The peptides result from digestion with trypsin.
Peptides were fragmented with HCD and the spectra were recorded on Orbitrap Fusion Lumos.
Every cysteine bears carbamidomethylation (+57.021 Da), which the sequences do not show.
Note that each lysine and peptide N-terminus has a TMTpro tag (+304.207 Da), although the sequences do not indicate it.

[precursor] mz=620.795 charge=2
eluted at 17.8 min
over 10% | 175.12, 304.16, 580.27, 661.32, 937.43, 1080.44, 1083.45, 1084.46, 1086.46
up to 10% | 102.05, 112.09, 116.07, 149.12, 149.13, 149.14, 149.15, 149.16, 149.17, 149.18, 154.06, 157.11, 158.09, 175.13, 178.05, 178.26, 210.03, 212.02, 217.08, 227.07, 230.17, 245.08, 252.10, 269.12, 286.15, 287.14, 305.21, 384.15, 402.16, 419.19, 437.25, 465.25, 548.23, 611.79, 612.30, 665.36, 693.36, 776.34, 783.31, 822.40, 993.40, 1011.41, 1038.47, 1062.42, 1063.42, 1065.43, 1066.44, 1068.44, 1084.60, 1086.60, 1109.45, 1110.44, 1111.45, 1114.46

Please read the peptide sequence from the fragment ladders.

For precursor m/z 620.795 and charge 2+: neutral mass 1239.575 Da.

y ladder, read from the C-terminal end, beginning with water plus a proton (19.018):
y1 175.12: +156.10 = R
y2 304.16: +129.04 = E
y3 419.19: +115.03 = D
y4 548.23: +129.04 = E
y5 661.32: +113.09 = L/I
y6 776.34: +115.02 = D
End of the y ladder to MH+: 464.24 = C(+57.02) with the terminal +304.21

b series, N-terminal end first, starting from the mass of a proton (1.007):
b1 465.25: +464.24 = C(+57.02) with the terminal +304.21
b2 580.27: +115.02 = D
b3 693.36: +113.09 = L/I
b4 822.40: +129.04 = E
b5 937.43: +115.03 = D
Last b -> MH+ - H2O (whole peptide): 285.14 = a gap that fits E + R, or V + W (order open)

The peptide CDLEDER is the match, with a theoretical mass of 1239.573 Da. The steps do not tell L from I, so the letters chosen there are not shown by the ladders.

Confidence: confident, 99%
Fragment annotation: 175.12 y1, 304.16 y2, 419.19 y3, 548.23 y4, 661.32 y5, 776.34 y6, 465.25 b1, 580.27 b2, 693.36 b3, 822.40 b4, 937.43 b5, 157.11 y1-18, 158.09 y1-17, 286.15 y2-18, 287.14 y2-17, 402.16 y3-17, 437.25 a1, 665.36 a3, 611.79 p-18^2+, 217.08 int ED-28, 227.07 int ED-18, 245.08 int ED, 102.05 imm(E), 112.09 imm(R-17), 305.21 intact tag